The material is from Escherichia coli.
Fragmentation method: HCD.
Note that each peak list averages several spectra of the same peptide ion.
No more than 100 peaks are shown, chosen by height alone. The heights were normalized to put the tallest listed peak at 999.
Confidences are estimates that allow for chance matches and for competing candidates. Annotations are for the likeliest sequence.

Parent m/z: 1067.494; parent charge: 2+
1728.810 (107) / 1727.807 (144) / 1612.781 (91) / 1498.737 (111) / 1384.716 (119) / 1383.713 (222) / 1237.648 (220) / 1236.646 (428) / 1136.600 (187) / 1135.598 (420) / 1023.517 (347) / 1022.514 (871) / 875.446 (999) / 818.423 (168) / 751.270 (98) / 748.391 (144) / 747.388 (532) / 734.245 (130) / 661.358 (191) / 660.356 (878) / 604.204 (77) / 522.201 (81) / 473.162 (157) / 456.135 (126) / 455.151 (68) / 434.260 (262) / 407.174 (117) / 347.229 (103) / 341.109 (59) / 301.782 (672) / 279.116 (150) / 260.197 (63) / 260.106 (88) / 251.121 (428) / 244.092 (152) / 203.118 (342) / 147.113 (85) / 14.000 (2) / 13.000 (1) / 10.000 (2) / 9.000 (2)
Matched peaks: 147.113 (y1), 260.197 (y2), 347.229 (y3), 434.260 (y4), 660.356 (y6), 747.388 (y7), 818.423 (y8), 875.446 (y9), 1022.514 (y10), 1135.598 (y11), 1236.646 (y12), 1383.713 (y13), 1498.737 (y14), 1612.781 (y15), 1727.807 (y16), 279.116 (b2), 407.174 (b3), 522.201 (b4), 751.270 (b6), 734.245 (b6-NH3), 251.121 (a2), 244.092 (QD internal), 260.106 (MQ internal), 473.162 (QDND internal), 661.358 (y6 isotope), 748.391 (y7 isotope), 1023.517 (y10 isotope), 1136.600 (y11 isotope), 1237.648 (y12 isotope), 1384.716 (y13 isotope), 1728.810 (y16 isotope)
Top hit: FMQDNDFTLFGASPESSLK, near certain, 99%
Formula: C95H140N22O32S
Intensity explained: 86%
Backbone bonds with an ion: 16 of 18
Protein's organism: Escherichia coli